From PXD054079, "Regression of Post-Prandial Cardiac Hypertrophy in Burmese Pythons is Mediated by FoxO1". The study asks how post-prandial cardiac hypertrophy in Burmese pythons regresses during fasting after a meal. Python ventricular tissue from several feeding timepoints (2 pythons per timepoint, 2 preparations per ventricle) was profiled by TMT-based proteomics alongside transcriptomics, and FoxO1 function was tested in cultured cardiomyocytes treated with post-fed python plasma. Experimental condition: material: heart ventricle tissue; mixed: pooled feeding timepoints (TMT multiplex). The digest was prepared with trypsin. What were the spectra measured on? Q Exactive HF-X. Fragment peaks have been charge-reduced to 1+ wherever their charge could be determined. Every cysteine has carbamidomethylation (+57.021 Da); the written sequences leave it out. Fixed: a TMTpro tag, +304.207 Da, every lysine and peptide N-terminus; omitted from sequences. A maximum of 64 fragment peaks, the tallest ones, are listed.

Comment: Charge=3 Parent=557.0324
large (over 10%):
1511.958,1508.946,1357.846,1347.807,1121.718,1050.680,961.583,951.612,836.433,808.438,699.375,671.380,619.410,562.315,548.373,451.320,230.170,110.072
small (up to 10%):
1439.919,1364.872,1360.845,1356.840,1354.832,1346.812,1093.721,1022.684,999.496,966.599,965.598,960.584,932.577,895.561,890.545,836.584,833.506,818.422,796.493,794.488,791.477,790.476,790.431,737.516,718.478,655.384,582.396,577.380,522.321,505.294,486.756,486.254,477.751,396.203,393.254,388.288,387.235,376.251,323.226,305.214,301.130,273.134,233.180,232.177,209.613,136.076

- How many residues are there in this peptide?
  7 amino acid residues.

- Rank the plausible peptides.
  KVN(+0.98)VAPK
Probability: 0.99
Lower-ranked matches: n/a

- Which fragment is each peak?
  548.373 is y2; 951.612 is b3; 1121.718 is b5; 1050.680 is b4; 619.410 is y3; 451.320 is y1; 737.516 is b1; 305.214 is tag ion; 718.478 is y4; 932.577 is y6; 1093.721 is a5; 833.506 is y5; 836.584 is b2; 1022.684 is a4

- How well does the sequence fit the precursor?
  Theoretical m/z 557.0325; mass error -0.1 ppm.

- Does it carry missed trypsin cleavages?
  Count: 1. Location: after K1.

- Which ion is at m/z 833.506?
  You are looking at y5 at m/z 833.506, which corresponds to the last 5 residues (NVAPK), charge 1+.